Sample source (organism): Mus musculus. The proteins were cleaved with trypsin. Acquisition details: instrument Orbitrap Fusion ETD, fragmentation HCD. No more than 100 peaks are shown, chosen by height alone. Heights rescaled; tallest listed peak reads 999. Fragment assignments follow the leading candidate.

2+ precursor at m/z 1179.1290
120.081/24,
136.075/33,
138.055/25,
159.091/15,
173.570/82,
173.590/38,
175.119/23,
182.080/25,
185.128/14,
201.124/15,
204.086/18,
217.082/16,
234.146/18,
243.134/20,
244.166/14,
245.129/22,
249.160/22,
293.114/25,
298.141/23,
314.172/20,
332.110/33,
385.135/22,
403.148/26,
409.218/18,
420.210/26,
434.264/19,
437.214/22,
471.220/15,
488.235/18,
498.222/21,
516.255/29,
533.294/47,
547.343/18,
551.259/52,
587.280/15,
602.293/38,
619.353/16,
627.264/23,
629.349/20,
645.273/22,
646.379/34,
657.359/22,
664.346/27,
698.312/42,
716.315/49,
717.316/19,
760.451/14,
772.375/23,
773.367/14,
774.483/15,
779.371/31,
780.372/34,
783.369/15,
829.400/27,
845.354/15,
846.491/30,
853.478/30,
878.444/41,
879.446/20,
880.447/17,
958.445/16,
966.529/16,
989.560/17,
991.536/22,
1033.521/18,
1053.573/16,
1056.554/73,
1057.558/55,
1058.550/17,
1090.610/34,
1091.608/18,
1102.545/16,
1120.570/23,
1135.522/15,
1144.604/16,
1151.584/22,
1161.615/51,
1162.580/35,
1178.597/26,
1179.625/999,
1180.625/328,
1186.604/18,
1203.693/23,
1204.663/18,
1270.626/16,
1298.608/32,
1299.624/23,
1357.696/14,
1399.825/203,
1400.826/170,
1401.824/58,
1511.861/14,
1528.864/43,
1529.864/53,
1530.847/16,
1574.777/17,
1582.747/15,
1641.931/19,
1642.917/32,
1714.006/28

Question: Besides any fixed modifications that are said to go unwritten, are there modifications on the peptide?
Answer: No, none to report.

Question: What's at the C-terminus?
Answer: Lysine, i.e. K.

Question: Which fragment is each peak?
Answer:
- y2 +SK, 234.146
- y4 +SI, 434.264
- y5 +L, 547.343
- y7 +NI, 774.483
- y9 +SQ, 989.560
- y10 +T, 1090.610
- y11 +L, 1203.693
- y13 +PV, 1399.825
- y14 +E, 1528.864
- y15 +L, 1641.931
- b2 +SE, 217.082
- b3 +D, 332.110
- b4 +A, 403.148
- b6 +LE, 645.273
- b7 +A, 716.315
- b8 +L, 829.400
- b9 +E, 958.445
- y14-NH3, 1511.861
- b4-H2O, 385.135
- b5-H2O, 498.222
- b6-H2O, 627.264
- b7-H2O, 698.312
- int. ALE, 314.172
- b7 13C, 717.316
- y10 13C, 1091.608
- y13 13C, 1400.826
- y13 13C2, 1401.824
- y14 13C, 1529.864

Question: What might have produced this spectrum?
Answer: {"SEDALEALEPVLTSQNILSISK": "99%"}